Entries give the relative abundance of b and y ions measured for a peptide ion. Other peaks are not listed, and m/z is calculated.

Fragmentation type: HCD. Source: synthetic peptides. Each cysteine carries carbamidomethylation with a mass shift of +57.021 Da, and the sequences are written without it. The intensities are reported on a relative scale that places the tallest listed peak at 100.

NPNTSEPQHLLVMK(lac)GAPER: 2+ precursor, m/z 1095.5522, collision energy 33
175.119:13.5 [y1+]
212.103:24.8 [b2+]
326.146:7.7 [b3+]
401.214:18.9 [y3+]
427.194:12.1 [b4+]
472.251:7.8 [y4+]
514.226:2.8 [b5+]
529.273:25.6 [y5+]
643.268:7.6 [b6+]
661.866:10.0 [y11++]
729.389:18.2 [y6+]
774.422:17.1 [y13++]
838.943:2.8 [y14++]
860.429:36.9 [y7+]
868.380:2.0 [b8+]
932.983:9.3 [y16++]
959.498:31.0 [y8+]
990.004:8.7 [y17++]
1005.438:6.7 [b9+]
1038.531:16.7 [y18++]
1072.582:44.0 [y9+]
1118.522:7.1 [b10+]
1185.666:39.3 [y10+]
1231.607:4.4 [b11+]
1322.725:27.5 [y11+]
1330.675:7.0 [b12+]
1450.783:7.7 [y12+]
1547.836:100.0 [y13+]
1661.832:3.2 [b14+]
1676.879:10.0 [y14+]
1763.911:12.0 [y15+]
1789.890:2.5 [b16+]
1864.959:7.6 [y16+]
1979.001:2.6 [y17+]

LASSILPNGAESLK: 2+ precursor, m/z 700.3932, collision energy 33
147.113:17.4 [y1+]
185.128:15.8 [b2+]
260.197:1.7 [y2+]
272.160:8.7 [b3+]
347.229:4.8 [y3+]
359.193:5.6 [b4+]
408.217:5.8 [y8++]
464.759:2.5 [y9++]
472.277:6.7 [b5+]
476.271:3.5 [y4+]
547.309:1.7 [y5+]
585.361:0.8 [b6+]
604.330:6.7 [y6+]
718.373:5.3 [y7+]
815.426:100.0 [y8+]
928.510:37.2 [y9+]
1041.594:6.2 [y10+]
1128.626:5.3 [y11+]
1215.658:10.7 [y12+]
1286.695:3.2 [y13+]

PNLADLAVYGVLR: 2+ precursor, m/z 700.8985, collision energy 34
175.119:100.0 [y1+]
212.103:66.2 [b2+]
288.203:24.0 [y2+]
325.187:23.2 [b3+]
389.235:13.9 [y7++]
396.224:14.8 [b4+]
607.356:11.2 [y5+]
706.425:34.6 [y6+]
777.462:27.0 [y7+]
890.546:27.6 [y8+]
1005.573:48.6 [y9+]
1076.610:41.7 [y10+]
1189.694:20.1 [y11+]
1303.737:10.0 [y12+]

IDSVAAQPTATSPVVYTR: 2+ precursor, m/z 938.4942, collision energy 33
175.119:42.2 [y1+]
229.118:94.9 [b2+]
276.167:8.4 [y2+]
316.150:27.0 [b3+]
439.230:19.2 [y3+]
486.256:10.9 [b5+]
557.293:9.1 [b6+]
734.420:13.3 [y6+]
922.499:21.3 [y8+]
993.536:16.7 [y9+]
1191.637:100.0 [y11+]
1319.695:52.0 [y12+]
1390.733:13.9 [y13+]